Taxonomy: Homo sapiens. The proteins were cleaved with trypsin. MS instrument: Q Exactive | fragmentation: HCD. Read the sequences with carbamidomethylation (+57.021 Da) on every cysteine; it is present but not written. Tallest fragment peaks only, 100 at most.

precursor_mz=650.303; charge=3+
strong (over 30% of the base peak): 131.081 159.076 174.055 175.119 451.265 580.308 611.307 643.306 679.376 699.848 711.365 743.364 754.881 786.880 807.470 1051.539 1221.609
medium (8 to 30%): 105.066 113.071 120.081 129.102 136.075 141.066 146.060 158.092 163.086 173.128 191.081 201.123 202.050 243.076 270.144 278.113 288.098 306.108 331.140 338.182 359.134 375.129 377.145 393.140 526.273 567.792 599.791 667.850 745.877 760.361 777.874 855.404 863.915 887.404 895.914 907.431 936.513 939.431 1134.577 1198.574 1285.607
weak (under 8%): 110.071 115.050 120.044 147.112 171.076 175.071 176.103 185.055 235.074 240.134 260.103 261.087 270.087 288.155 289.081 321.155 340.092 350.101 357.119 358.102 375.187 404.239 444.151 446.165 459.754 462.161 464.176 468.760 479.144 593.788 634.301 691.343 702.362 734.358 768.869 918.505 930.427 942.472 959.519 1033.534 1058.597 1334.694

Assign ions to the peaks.
y_1 (175.119), y_2 (338.182), y_3 (451.265), y_4 (580.308), y_5 (679.376), y_6 (807.470), y_6++ (404.239), y_7 (936.513), y_7++ (468.760), y_8 (1051.539), y_8++ (526.273), y_9 (1198.574), y_9++ (599.791), y_10 (1285.607), y_10++ (643.306), y_11++ (699.848), y_12++ (743.364), y_13++ (786.880), y_14++ (895.914), y_15++ (939.431), b_2 (159.076), b_3 (377.145), b_4 (464.176), y_1-NH3 (158.092), y_2-NH3 (321.155), y_7-H2O (918.505), y_7-H2O++ (459.754), y_8-H2O (1033.534), y_9-CH4SO (1134.577), y_9-CH4SO++ (567.792), y_10-CH4SO (1221.609), y_10-CH4SO++ (611.307), y_10-H2O++ (634.301), y_11-CH4SO (1334.694), y_11-CH4SO++ (667.850), y_12-CH4SO++ (711.365), y_12-H2O++ (734.358), y_13-CH4SO++ (754.881), y_13-H2O++ (777.874), y_14-CH4SO++ (863.915), y_14-NH3++ (887.404), y_15-CH4SO++ (907.431), y_15-H2O++ (930.427), b_2-H2O (141.066), b_3-H2O (359.134), b_4-H2O (446.165), a_2 (131.081), SL-CO internal (173.128), SS internal (175.071), SL internal (201.123), SM(+15.99) internal (235.074), SSL-H2O internal (270.144), SW(+31.99)-CO internal (278.113), SW(+31.99)-H2O internal (288.098), SSL internal (288.155), SW(+31.99) internal (306.108), SM(+15.99)D internal (350.101), SW(+31.99)S-H2O internal (375.129), SSLS internal (375.187), SW(+31.99)S internal (393.140), SM(+15.99)DE internal (479.144), imm(Y) (136.075)

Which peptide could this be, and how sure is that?
ASW(+31.99)SSLSM(+15.99)DEKVELYR
Est. probability: 0.90

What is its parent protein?
Cytochrome c oxidase subunit 4 isoform 1, mitochondrial (COX4I1, P13073), residues 68 to 83.